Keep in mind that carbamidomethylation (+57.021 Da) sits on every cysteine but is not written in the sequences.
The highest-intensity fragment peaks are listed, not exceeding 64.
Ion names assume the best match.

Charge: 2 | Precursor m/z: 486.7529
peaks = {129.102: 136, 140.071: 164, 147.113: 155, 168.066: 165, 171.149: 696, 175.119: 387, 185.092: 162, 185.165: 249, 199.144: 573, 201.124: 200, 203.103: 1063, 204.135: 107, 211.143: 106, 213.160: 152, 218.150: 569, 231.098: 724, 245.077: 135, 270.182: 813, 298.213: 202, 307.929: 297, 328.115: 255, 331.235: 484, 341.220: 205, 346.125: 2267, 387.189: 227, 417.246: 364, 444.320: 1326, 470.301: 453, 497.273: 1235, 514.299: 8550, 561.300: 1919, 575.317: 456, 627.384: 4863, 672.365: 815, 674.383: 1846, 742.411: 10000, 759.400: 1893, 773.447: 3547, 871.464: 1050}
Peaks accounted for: y1 +R = 175.119 | y3 +LE = 417.246 | y4 +P = 514.299 | y5 +I = 627.384 | y6 +D = 742.411 | b2 +TE = 231.098 | b3 +D = 346.125 | y4-NH3 = 497.273 | b3-H2O = 328.115 | a2 = 203.103 | internal-IP = 211.143 | internal-ED = 245.077
Possible sequences:
#1 TEDIPLER [99%]
PTMs: none
Error: -1.2 ppm
Intensity explained: 61%
Protein: Collagen alpha-1(XV) chain (COL15A1, P39059)
Species: Homo sapiens
Neutral mass: 971.491 Da
Peptide ends: one end was not made by the enzyme

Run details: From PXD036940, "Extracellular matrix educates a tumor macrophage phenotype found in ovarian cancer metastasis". Biological source: Homo sapiens. Digested with trypsin. Tandem mass spectra were obtained on Q Exactive.